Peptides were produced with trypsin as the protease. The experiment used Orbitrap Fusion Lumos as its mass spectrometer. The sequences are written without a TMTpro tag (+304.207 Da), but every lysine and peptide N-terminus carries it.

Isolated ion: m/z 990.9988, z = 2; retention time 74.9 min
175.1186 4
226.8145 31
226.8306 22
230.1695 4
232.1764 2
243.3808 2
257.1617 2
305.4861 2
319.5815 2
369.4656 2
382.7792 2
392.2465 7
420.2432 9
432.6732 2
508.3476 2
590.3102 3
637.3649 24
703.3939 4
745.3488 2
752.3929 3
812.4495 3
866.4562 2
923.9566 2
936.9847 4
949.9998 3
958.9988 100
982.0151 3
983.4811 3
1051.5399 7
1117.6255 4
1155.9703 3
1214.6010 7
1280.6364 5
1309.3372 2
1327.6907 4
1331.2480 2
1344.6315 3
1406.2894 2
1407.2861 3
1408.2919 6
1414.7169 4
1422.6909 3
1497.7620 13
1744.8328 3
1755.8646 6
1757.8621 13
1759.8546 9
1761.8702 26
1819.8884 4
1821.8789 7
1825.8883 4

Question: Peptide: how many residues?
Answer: Number of residues: 14.

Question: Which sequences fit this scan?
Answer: DM(ox)SLYGLEDYTVVR [confident, 99%]

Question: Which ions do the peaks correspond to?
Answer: 175.1186 -> y1, 637.3649 -> y5, 752.3929 -> y6, 1051.5399 -> y9, 1214.6010 -> y10, 1327.6907 -> y11, 1414.7169 -> y12, 420.2432 -> b1, 1344.6315 -> b9, 257.1617 -> y2-NH3, 1497.7620 -> y13-CH4SO, 590.3102 -> b3-CH4SO, 703.3939 -> b4-CH4SO, 866.4562 -> b5-CH4SO, 1280.6364 -> b9-CH4SO, 392.2465 -> a1, 958.9988 -> precursor-CH4SO++

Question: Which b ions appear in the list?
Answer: b1 and b9.